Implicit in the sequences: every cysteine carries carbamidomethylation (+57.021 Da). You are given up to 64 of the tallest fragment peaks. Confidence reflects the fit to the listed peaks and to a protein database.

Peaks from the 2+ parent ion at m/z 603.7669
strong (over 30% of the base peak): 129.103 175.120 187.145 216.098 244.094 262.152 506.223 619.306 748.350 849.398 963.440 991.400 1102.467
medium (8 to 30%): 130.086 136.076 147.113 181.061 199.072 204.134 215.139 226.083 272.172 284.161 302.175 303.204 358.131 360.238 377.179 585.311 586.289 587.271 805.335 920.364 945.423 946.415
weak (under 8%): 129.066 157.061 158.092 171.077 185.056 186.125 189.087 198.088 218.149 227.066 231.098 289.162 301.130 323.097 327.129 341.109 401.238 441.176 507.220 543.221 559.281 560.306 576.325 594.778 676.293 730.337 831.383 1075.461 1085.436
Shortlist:
1) NENTEIEDSR [99%]
PTMs: none
Chemical formula: C46H75N15O23
Theoretical neutral mass: 1205.5160 Da
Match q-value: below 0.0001
Taxon: Bombyx mori
Neutral mass: 1205.519 Da
Residues whose order the peaks leave open: N1-E2
Marked peaks: 158.09 is y1-NH3, 175.12 is y1, 216.10 is a2, 226.08 is b2-H2O, 227.07 is b2-NH3, 231.10 is internal TE, 244.09 is b2, 262.15 is y2, 341.11 is b3-NH3, 377.18 is y3, 441.18 is b4-H2O, 506.22 is y4, 619.31 is y5, 730.34 is y6-H2O, 748.35 is y6, 831.38 is y7-H2O, 849.40 is y7, 945.42 is y8-H2O, 946.42 is y8-NH3, 963.44 is y8, 1075.46 is y9-NH3

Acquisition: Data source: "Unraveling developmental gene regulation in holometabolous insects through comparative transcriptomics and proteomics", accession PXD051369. Sample origin: Bombyx mori. Experimental condition: material: whole animal; time: pupa, day 3 post-pupation; stage: pupa. Digestion was done with trypsin. Mass spectrometer Orbitrap Exploris 480, fragmentation HCD.